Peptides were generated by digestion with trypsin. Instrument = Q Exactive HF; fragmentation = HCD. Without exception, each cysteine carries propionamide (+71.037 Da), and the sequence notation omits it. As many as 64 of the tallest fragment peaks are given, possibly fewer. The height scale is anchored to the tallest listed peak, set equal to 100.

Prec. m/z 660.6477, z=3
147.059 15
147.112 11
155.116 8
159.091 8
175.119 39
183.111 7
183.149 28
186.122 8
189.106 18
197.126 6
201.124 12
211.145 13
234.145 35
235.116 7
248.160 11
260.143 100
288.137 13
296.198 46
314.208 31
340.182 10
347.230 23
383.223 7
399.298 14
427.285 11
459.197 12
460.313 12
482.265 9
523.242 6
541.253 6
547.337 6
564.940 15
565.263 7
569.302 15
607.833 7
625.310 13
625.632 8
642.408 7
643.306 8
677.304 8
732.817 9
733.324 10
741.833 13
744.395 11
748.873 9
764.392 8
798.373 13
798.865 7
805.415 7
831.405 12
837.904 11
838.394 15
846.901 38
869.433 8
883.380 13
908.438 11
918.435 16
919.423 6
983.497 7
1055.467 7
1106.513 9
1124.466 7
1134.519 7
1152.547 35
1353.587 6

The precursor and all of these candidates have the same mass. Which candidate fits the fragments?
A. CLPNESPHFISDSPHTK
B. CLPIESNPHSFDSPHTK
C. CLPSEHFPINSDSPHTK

CLPIESNPHSFDSPHTK, listed as B.

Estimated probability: 99%
What each peak is:
147.059	a1
147.112	y1
183.149	LP-CO internal
211.145	LP internal
235.116	PH internal
248.160	y2
260.143	a2
288.137	b2
482.265	y4
523.242	b9-NH3^2
564.940	y15^3
569.302	y5
677.304	y12^2
732.817	y13-H2O^2
733.324	y13-NH3^2
741.833	y13^2
798.373	b14^2
831.405	y7
837.904	y15-H2O^2
838.394	y15-NH3^2
846.901	y15^2
918.435	y8
1134.519	y10-H2O
1152.547	y10